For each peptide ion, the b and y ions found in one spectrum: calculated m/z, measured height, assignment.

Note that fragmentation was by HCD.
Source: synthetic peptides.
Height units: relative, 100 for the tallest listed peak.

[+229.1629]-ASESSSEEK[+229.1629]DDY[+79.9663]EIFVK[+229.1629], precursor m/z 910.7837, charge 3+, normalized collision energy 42
1107.569; 7 [y6+]
1036.463; 10 [b8+]
998.427; 14 [b13++]
933.906; 4 [b12++]
907.421; 15 [b7+]
864.539; 4 [y5+]
812.391; 23 [b11++]
778.378; 8 [b6+]
754.878; 16 [b10++]
735.497; 9 [y4+]
697.364; 9 [b9++]
691.346; 8 [b5+]
622.413; 35 [y3+]
604.314; 15 [b4+]
517.282; 23 [b3+]
475.344; 32 [y2+]
388.239; 16 [b2+]
376.276; 100 [y1+]
301.207; 33 [b1+]

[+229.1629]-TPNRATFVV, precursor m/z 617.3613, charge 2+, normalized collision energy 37
1116.636; 3 [b8+]
1017.568; 13 [b7+]
903.505; 95 [y8+]
870.500; 6 [b6+]
806.452; 4 [y7+]
692.409; 5 [y6+]
558.822; 79 [b8++]
542.314; 12 [b3+]
509.288; 67 [b7++]
465.271; 3 [y4+]
435.753; 23 [b6++]
385.230; 7 [b5++]
364.223; 3 [y3+]
349.711; 38 [b4++]
331.218; 100 [b1+]
217.155; 26 [y2+]
118.086; 8 [y1+]

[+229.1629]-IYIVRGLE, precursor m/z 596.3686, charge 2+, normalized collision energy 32
849.483; 100 [y7+]
718.470; 39 [b4+]
686.420; 19 [y6+]
619.402; 56 [b3+]
522.842; 67 [b7++]
506.318; 29 [b2+]
474.267; 10 [y4+]
466.300; 21 [b6++]
437.789; 99 [b5++]
343.254; 81 [b1+]
318.166; 6 [y3+]
261.145; 12 [y2+]
148.060; 30 [y1+]

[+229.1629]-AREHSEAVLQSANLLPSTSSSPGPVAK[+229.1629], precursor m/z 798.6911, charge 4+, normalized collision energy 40
1437.765; 4 [b11+]
1350.733; 3 [b10+]
1343.737; 9 [y12+]
1222.674; 9 [b9+]
1109.590; 15 [b8+]
1058.604; 6 [y9+]
1010.522; 6 [b7+]
971.572; 7 [y8+]
939.485; 6 [b6+]
925.010; 6 [b15++]
884.540; 8 [y7+]
869.471; 11 [y24+++]
868.468; 25 [b14++]
811.926; 100 [b13++]
797.508; 63 [y6+]
754.905; 21 [b12++]
723.410; 7 [b4+]
719.386; 21 [b11++]
700.456; 25 [y5+]
678.371; 2 [b17+++]
675.870; 45 [b10++]
643.434; 27 [y4+]
611.841; 45 [b9++]
586.351; 2 [b3+]
579.314; 10 [b14+++]
555.299; 49 [b8++]
546.381; 11 [y3+]
505.764; 25 [b7++]
470.246; 9 [b6++]
447.313; 51 [y2+]
399.258; 17 [y6++]
376.276; 50 [y1+]
350.731; 3 [y5++]
322.221; 15 [y4++]
301.207; 3 [b1+]

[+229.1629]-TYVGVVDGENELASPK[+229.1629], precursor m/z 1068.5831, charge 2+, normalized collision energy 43
1392.684; 4 [b11+]
1263.642; 3 [b10+]
1173.631; 2 [y9+]
1149.599; 4 [b9+]
1020.556; 4 [b8+]
987.567; 2 [y7+]
963.535; 17 [b7+]
873.524; 2 [y6+]
848.508; 12 [b6+]
749.440; 34 [b5+]
744.482; 5 [y5+]
650.371; 68 [b4+]
631.398; 13 [y4+]
593.350; 36 [b3+]
560.361; 28 [y3+]
494.281; 69 [b2+]
473.328; 100 [y2+]
376.276; 41 [y1+]
331.218; 67 [b1+]

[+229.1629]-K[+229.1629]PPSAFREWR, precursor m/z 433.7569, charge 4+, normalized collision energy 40
1145.585; 7 [y9+]
1048.532; 6 [y8+]
951.480; 3 [y7+]
864.448; 1 [y6+]
793.410; 1 [y5+]
646.342; 2 [y4+]
587.428; 14 [b1+]
573.296; 54 [y9++]
543.839; 5 [b6++]
524.770; 29 [y8++]
519.970; 4 [b9+++]
490.241; 19 [y3+]
476.243; 5 [y7++]
470.305; 20 [b5++]
457.943; 1 [b8+++]
434.786; 42 [b4++]
432.727; 4 [y6++]
414.929; 6 [b7+++]
397.209; 2 [y5++]
361.198; 78 [y2+]
342.744; 10 [b2++]
323.675; 1 [y4++]
294.218; 100 [b1++]
175.119; 72 [y1+]

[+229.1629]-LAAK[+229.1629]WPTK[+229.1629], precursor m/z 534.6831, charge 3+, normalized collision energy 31
842.586; 6 [b4+]
760.456; 24 [y4+]
630.397; 62 [y7++]
613.887; 8 [b7++]
594.879; 19 [y6++]
574.376; 90 [y3+]
559.360; 13 [y5++]
514.836; 100 [b5++]
485.328; 8 [b3+]
477.323; 8 [y2+]
421.797; 49 [b4++]
414.291; 13 [b2+]
376.276; 28 [y1+]
343.254; 20 [b1+]
287.692; 4 [y3++]

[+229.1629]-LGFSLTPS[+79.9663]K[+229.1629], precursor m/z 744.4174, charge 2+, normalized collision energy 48
848.508; 10 [b6+]
747.460; 25 [b5+]
634.376; 100 [b4+]
547.344; 70 [b3+]
400.276; 89 [b2+]
376.276; 59 [y1+]
343.254; 93 [b1+]

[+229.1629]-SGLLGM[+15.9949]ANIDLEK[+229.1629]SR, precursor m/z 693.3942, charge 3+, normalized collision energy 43
1274.727; 3 [y9+]
1203.689; 5 [y8+]
1089.646; 3 [y7+]
989.529; 1 [b8+]
976.562; 13 [y6+]
875.486; 2 [b7+]
861.536; 18 [y5+]
804.449; 4 [b6+]
748.451; 5 [y4+]
657.413; 59 [b5+]
637.867; 13 [y9++]
619.409; 10 [y3+]
600.392; 37 [b4+]
545.327; 6 [y7++]
488.785; 5 [y6++]
487.308; 91 [b3+]
431.271; 100 [y5++]
374.729; 4 [y4++]
374.224; 43 [b2+]
317.202; 23 [b1+]
310.208; 20 [y3++]
262.151; 12 [y2+]
175.119; 35 [y1+]

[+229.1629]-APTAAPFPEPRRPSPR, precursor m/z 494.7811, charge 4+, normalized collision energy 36
885.503; 2 [b7+]
865.511; 1 [y7+]
838.455; 3 [y15++]
789.929; 3 [y14++]
739.405; 6 [y13++]
703.886; 10 [y12++]
682.880; 1 [b11++]
668.368; 84 [y11++]
641.382; 58 [b5+]
619.841; 20 [y10++]
570.345; 100 [b4+]
559.306; 3 [y15+++]
546.307; 69 [y9++]
499.308; 35 [b3+]
497.781; 1 [y8++]
493.272; 1 [y13+++]
469.593; 10 [y12+++]
456.257; 10 [y4+]
445.914; 44 [y11+++]
433.259; 32 [y7++]
413.563; 3 [y10+++]
398.260; 1 [b2+]
364.540; 12 [y9+++]
359.204; 2 [y3+]
306.682; 1 [y5++]
301.207; 36 [b1+]
289.175; 12 [y7+++]
272.172; 3 [y2+]
175.119; 6 [y1+]

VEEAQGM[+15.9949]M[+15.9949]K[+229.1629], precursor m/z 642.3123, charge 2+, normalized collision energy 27
1055.506; 15 [y7+]
926.464; 19 [y6+]
855.427; 32 [y5+]
727.368; 100 [y4+]
670.347; 19 [y3+]
592.778; 15 [y8++]
557.257; 22 [b5+]
528.257; 50 [y7++]
523.311; 34 [y2+]
463.735; 49 [y6++]
429.198; 26 [b4+]
428.217; 48 [y5++]
376.276; 25 [y1+]
358.161; 33 [b3+]
229.118; 46 [b2+]

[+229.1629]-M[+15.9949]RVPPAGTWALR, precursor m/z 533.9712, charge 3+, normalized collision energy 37
1067.600; 20 [y10+]
968.531; 100 [y9+]
871.478; 95 [y8+]
774.426; 48 [y7+]
703.389; 55 [y6+]
656.855; 14 [b10++]
646.367; 12 [y5+]
621.337; 11 [b9++]
612.354; 48 [y11++]
545.319; 20 [y4+]
534.303; 47 [y10++]
533.307; 15 [b2+]
484.769; 39 [y9++]
436.243; 18 [y8++]
359.240; 10 [y3+]
316.691; 4 [b3++]
288.203; 5 [y2+]
267.157; 22 [b2++]
175.119; 63 [y1+]

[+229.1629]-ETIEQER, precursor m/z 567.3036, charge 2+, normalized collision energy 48
830.446; 5 [b5+]
775.394; 15 [y6+]
702.387; 35 [b4+]
573.345; 41 [b3+]
561.263; 7 [y4+]
460.260; 98 [b2+]
432.220; 19 [y3+]
359.213; 56 [b1+]
175.119; 100 [y1+]